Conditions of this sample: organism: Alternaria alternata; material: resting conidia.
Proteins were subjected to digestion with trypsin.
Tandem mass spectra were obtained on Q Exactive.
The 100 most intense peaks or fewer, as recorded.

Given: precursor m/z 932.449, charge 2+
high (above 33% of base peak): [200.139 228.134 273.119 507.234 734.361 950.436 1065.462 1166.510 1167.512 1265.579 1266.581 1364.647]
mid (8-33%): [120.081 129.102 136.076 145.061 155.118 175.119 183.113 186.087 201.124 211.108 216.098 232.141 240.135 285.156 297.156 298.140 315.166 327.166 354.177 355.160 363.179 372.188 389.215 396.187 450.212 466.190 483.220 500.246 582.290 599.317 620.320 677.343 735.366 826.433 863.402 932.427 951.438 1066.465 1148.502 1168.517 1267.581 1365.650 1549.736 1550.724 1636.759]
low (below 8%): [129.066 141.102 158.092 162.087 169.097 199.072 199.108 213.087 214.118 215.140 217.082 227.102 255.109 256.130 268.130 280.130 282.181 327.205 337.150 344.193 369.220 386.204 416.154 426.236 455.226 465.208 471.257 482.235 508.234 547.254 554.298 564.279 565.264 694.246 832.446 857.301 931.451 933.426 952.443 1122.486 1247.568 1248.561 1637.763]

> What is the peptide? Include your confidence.
NLSGQVVTDSEGGIGSMGR - 99%

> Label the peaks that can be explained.
mz,ion
1265.579,y13
1166.510,y12
200.139,a2
950.436,y10
228.134,b2
734.361,y8
273.119,int(SGQ)
1266.581,y13 M+1
1167.512,y12 M+1
507.234,y5
1065.462,y11
1364.647,y14
951.438,y10 M+1
372.188,b4
186.087,int(GQ)
211.108,b2-NH3
183.113,int(LS-H2O)
1365.650,y14 M+1
175.119,y1
285.156,int(GQV)
315.166,b3
599.317,b6
863.402,y9
500.246,b5
582.290,b6-NH3
232.141,y2
483.220,b5-NH3
354.177,b4-H2O
735.366,y8 M+1
1066.465,y11 M+1
1549.736,y16
297.156,b3-H2O
677.343,y7
201.124,int(LS)
298.140,b3-NH3
1636.759,y17
450.212,y4
363.179,y3
145.061,int(SG)
1168.517,y12 M+2
620.320,y6
1148.502,y12-H2O
1267.581,y13 M+2
355.160,b4-NH3
1637.763,y17 M+1
1247.568,y13-H2O
344.193,a4
508.234,y5 M+1
217.082,int(TD)
255.109,int(SGQ-H2O)
386.204,int(LSGQ)
482.235,b5-H2O
952.443,y10 M+2
199.072,int(TD-H2O)
1248.561,y13-H2O M+1
158.092,y1-NH3
327.205,int(QVV)

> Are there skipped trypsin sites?
No, none.

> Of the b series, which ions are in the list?
b2, b3, b4, b5 and b6.